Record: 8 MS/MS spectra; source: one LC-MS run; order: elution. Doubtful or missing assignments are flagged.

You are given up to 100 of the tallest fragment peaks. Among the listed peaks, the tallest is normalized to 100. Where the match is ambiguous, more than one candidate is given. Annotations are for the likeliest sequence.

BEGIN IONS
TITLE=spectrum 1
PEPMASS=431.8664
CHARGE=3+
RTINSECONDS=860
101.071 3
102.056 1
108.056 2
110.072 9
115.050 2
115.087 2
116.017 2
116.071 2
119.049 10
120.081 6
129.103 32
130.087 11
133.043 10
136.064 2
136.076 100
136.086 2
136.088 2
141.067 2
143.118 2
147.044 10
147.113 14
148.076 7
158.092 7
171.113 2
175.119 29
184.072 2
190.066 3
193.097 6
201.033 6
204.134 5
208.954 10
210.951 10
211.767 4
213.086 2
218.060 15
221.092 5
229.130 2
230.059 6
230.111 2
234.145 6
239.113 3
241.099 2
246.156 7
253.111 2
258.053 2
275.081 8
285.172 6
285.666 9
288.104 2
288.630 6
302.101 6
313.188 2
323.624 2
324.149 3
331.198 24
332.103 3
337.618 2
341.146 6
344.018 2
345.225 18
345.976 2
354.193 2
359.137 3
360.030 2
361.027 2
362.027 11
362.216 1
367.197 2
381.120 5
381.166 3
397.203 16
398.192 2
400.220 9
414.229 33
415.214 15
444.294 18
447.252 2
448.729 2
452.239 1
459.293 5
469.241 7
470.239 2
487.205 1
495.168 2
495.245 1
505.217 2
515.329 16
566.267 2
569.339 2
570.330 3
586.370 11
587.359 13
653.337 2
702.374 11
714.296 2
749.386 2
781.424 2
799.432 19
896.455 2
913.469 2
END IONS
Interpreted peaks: 147.113 [y1 +K] | 234.145 [y2 +S] | 331.198 [y3 +P] | 459.293 [y4 +K] | 587.359 [y5 +Q] | 702.374 [y6 +N[Deamidated]] | 799.432 [y7 +P] | 400.220 [y7^2] | 913.469 [y8 +N] | 221.092 [b2 +YG] | 381.120 [b3 +C[Carbamidomethyl]] | 495.168 [b4 +N] | 129.103 [y1-H2O] | 130.087 [y1-NH3] | 313.188 [y3-H2O] | 569.339 [y5-H2O] | 570.330 [y5-NH3] | 285.172 [y5-H2O^2] | 285.666 [y5-NH3^2] | 781.424 [y7-H2O] | 896.455 [y8-NH3] | 448.729 [y8-NH3^2] | 193.097 [a2] | 332.103 [int(GC[Carbamidomethyl]N)] | 341.146 [int(PN[Deamidated]Q)] | 469.241 [int(PN[Deamidated]QK)] | 101.071 [immonium Q] | 133.043 [immonium C(cam)] | 136.076 [immonium Y]
Call: YGC[Carbamidomethyl]NPN[Deamidated]QKPSK
P(correct): 98%
Runners-up: nothing close

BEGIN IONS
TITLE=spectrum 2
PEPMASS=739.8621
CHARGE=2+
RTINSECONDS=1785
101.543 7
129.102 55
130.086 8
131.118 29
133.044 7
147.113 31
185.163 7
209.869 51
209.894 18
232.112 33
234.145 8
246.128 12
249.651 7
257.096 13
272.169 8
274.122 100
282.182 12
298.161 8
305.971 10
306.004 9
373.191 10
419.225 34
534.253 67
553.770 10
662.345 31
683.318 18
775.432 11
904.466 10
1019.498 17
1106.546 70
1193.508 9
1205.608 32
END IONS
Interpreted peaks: 147.113 [y1 +K] | 234.145 [y2 +S] | 419.225 [y4 +NA] | 534.253 [y5 +N[Deamidated]] | 662.345 [y6 +K] | 775.432 [y7 +I] | 904.466 [y8 +E] | 1019.498 [y9 +D] | 1106.546 [y10 +S] | 553.770 [y10^2] | 1205.608 [y11 +V] | 683.318 [y12^2 +C[Carbamidomethyl]] | 274.122 [b2 +IC[Carbamidomethyl]] | 373.191 [b3 +V] | 129.102 [y1-H2O] | 130.086 [y1-NH3] | 246.128 [a2] | 133.044 [immonium C(cam)]
Call: IC[Carbamidomethyl]VSDEIKN[Deamidated]NASK
P(correct): 98%
Runners-up: nothing close

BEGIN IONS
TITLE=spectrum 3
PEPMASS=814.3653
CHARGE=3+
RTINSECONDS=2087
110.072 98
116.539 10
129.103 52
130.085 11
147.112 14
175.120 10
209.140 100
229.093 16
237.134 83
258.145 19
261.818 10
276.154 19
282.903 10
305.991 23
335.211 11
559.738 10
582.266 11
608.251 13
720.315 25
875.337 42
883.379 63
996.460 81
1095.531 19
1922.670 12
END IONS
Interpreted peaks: 147.112 [y1 +K] | 276.154 [y2 +E] | 720.315 [y6] | 883.379 [y7 +Y] | 996.460 [y8 +L] | 1095.531 [y9 +V] | 237.134 [b2 +HV] | 875.337 [b7] | 129.103 [y1-H2O] | 130.085 [y1-NH3] | 258.145 [y2-H2O] | 209.140 [a2] | 229.093 [int(NN)] | 110.072 [immonium H]
Call: HVC[Carbamidomethyl]SEFDKNNNVLYNNTDEK picked at isotope +1
P(correct): 80%
Runners-up: HVC[Carbamidomethyl]SEFDKN[Deamidated]NNVLYNNTDEK, probability 5%; anything else, probability 15%

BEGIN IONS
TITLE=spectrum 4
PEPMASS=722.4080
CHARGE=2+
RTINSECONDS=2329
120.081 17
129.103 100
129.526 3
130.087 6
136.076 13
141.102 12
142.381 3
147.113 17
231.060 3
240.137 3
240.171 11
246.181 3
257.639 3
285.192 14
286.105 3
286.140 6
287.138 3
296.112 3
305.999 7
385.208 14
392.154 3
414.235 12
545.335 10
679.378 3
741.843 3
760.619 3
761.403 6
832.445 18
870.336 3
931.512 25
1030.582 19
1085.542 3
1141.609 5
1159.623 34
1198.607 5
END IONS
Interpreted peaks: 147.113 [y1 +K] | 246.181 [y2 +V] | 545.335 [y5 +GEI] | 761.403 [y7 +TD] | 832.445 [y8 +A] | 931.512 [y9 +V] | 1030.582 [y10 +V] | 1159.623 [y11 +E] | 285.192 [b2 +[Carbamidomethyl]-VK] | 414.235 [b3 +E] | 1085.542 [b10] | 130.087 [y1-NH3] | 1141.609 [y11-H2O] | 129.103 [a1]
Call: [Carbamidomethyl]-VKEVVATDGEIVK
P(correct): 45%
Runners-up: VK[Carbamidomethyl]EVVATDGEIVK, probability 30%; anything else, probability 25%

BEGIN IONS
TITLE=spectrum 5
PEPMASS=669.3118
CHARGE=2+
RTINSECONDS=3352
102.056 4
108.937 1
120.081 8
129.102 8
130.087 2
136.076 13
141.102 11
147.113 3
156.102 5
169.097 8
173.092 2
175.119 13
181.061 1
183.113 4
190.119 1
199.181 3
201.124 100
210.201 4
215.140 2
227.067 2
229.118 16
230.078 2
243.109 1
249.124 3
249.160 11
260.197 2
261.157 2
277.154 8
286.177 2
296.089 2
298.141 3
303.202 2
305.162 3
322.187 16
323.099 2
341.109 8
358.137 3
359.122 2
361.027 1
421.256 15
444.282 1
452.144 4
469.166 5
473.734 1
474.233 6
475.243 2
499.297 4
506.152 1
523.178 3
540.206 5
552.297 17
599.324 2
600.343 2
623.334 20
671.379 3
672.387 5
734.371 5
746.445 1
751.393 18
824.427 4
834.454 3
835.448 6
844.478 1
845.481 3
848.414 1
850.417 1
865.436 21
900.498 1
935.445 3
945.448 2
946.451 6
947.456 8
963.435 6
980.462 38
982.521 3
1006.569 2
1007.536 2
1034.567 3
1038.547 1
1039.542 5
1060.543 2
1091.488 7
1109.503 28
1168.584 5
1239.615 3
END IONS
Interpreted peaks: 175.119 [y1 +R] | 322.187 [y2 +F] | 421.256 [y3 +V] | 552.297 [y4 +M] | 623.334 [y5 +A] | 751.393 [y6 +Q] | 865.436 [y7 +N] | 980.462 [y8 +N[Deamidated]] | 1109.503 [y9 +E] | 229.118 [b2 +DI] | 305.162 [y2-NH3] | 734.371 [y6-NH3] | 848.414 [y7-NH3] | 963.435 [y8-NH3] | 1091.488 [y9-H2O] | 201.124 [a2] | 230.078 [int(N[Deamidated]N)] | 243.109 [int(NQ)] | 341.109 [int(EN[Deamidated]N-H2O)] | 358.137 [int(N[Deamidated]NQ)] | 359.122 [int(EN[Deamidated]N)] | 102.056 [immonium E] | 120.081 [immonium F]
Call: DIEN[Deamidated]NQAMVFR
P(correct): 99%
Runners-up: nothing close

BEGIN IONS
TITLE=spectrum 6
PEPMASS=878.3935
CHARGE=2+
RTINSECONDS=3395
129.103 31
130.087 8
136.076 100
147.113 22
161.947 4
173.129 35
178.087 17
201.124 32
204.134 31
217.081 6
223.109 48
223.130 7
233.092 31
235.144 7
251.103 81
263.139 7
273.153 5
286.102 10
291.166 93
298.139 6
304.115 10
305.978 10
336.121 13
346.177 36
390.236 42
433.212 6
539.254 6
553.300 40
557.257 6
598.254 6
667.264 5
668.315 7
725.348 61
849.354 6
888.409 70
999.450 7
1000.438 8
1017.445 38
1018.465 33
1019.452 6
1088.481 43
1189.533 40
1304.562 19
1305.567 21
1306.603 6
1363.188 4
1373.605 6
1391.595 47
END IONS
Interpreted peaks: 147.113 [y1 +K] | 204.134 [y2 +G] | 291.166 [y3 +S] | 390.236 [y4 +V] | 553.300 [y5 +Y] | 668.315 [y6 +D] | 725.348 [y7 +G] | 888.409 [y8 +Y] | 1017.445 [y9 +E] | 1088.481 [y10 +A] | 1189.533 [y11 +T] | 1304.562 [y12 +D] | 1391.595 [y13 +S] | 251.103 [b2 +YS] | 129.103 [y1-H2O] | 130.087 [y1-NH3] | 273.153 [y3-H2O] | 999.450 [y9-H2O] | 1000.438 [y9-NH3] | 1373.605 [y13-H2O] | 233.092 [b2-H2O] | 346.177 [b3-H2O] | 433.212 [b4-H2O] | 849.354 [b8-H2O] | 223.109 [a2] | 173.129 [int(SI-CO)] | 201.124 [int(SI)] | 217.081 [int(DT)] | 235.144 [int(YV-CO)] | 263.139 [int(YV)] | 286.102 [int(SDT-H2O)] | 304.115 [int(SDT)] | 336.121 [int(YGD)] | 136.076 [immonium Y] | 1305.567 [y12 13C]
Call: YSISDTAEYGDYVSGK picked at isotope +1
P(correct): 99%
Runners-up: nothing close

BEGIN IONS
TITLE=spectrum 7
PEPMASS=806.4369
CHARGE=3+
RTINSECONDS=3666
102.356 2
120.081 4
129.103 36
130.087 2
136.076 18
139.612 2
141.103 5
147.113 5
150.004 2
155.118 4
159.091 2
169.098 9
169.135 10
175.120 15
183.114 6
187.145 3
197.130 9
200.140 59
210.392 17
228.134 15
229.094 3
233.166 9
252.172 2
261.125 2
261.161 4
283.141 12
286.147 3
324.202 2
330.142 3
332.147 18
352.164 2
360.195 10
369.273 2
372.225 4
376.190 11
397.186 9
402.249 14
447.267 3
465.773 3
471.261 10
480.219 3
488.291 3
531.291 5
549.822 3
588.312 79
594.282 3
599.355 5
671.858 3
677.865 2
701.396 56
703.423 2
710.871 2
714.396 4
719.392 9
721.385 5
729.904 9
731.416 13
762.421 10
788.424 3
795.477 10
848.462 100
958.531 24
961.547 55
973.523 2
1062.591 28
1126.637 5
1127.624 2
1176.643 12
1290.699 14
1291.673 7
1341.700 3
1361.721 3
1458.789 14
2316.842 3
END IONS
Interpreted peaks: 175.120 [y1 +R] | 402.249 [y3 +VQ] | 531.291 [y4 +E] | 588.312 [y5 +G] | 701.396 [y6 +I] | 848.462 [y7 +F] | 961.547 [y8 +L] | 1062.591 [y9 +T] | 1176.643 [y10 +N] | 1290.699 [y11 +N] | 1361.721 [y12 +A] | 1458.789 [y13 +P] | 973.523 [y17^2] | 228.134 [b2 +NL] | 471.261 [b4 +KD] | 599.355 [b5 +K] | 795.477 [b7 +PV] | 958.531 [b8 +Y] | 1126.637 [b10 +PA] | 677.865 [b12^2 +NN] | 286.147 [y2-NH3] | 721.385 [y13-NH3^2] | 719.392 [b13-H2O^2] | 200.140 [a2] | 141.103 [int(PA-CO)] | 169.098 [int(PA)] | 169.135 [int(PV-CO)] | 197.130 [int(PV)] | 229.094 [int(NN)] | 233.166 [int(LF-CO)] | 261.125 [int(YP)] | 261.161 [int(LF)] | 283.141 [int(PAN)] | 330.142 [int(NNT)] | 360.195 [int(PVY)] | 372.225 [int(KDK)] | 397.186 [int(PANN)] | 488.291 [int(KPVY)] | 120.081 [immonium F] | 136.076 [immonium Y]
Call: NLKDKPVYPANNTLFIGEVQR picked at isotope +1
P(correct): 99%
Runners-up: nothing close

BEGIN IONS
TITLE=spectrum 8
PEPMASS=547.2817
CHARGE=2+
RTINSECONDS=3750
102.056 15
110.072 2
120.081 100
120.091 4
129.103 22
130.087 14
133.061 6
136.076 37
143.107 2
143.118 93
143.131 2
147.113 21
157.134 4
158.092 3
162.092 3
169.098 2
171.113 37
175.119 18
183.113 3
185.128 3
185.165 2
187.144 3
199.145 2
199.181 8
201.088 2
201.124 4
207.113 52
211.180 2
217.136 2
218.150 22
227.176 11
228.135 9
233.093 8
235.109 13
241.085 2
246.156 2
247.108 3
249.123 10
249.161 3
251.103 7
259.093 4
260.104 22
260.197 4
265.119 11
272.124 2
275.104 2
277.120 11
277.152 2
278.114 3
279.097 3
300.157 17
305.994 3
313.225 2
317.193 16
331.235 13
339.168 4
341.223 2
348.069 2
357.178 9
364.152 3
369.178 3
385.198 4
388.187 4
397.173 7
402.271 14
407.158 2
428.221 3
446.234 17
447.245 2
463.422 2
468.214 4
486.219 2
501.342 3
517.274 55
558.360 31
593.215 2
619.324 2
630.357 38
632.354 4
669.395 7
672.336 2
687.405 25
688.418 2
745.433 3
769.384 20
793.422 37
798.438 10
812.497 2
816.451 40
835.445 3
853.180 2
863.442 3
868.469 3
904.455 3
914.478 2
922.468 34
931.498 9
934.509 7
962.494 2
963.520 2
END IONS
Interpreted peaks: 147.113 [y1 +K] | 218.150 [y2 +A] | 331.235 [y3 +I] | 402.271 [y4 +A] | 501.342 [y5 +V] | 558.360 [y6 +G] | 687.405 [y7 +E] | 816.451 [y8 +E] | 963.520 [y9 +F] | 278.114 [b2 +[Carbamyl]-SF] | 407.158 [b3 +E] | 593.215 [b5 +EG] | 129.103 [y1-H2O] | 130.087 [y1-NH3] | 201.124 [y2-NH3] | 313.225 [y3-H2O] | 669.395 [y7-H2O] | 798.438 [y8-H2O] | 260.104 [b2-H2O] | 228.135 [int(GVA)] | 357.178 [int(EGVA)] | 102.056 [immonium E] | 120.081 [immonium F]
Call: [Carbamyl]-SFEEGVAIAK
P(correct): 90%
Runners-up: nothing close

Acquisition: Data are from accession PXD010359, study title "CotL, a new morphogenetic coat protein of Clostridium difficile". This one is from Clostridioides difficile 630. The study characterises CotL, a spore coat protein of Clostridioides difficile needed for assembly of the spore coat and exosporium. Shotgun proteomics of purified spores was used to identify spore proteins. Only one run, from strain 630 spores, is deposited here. Sample details: strain: 630; material: spores; extract: total spore proteins, urea 8 M. The proteins were cleaved with trypsin. Acquired on Q Exactive HF with HCD.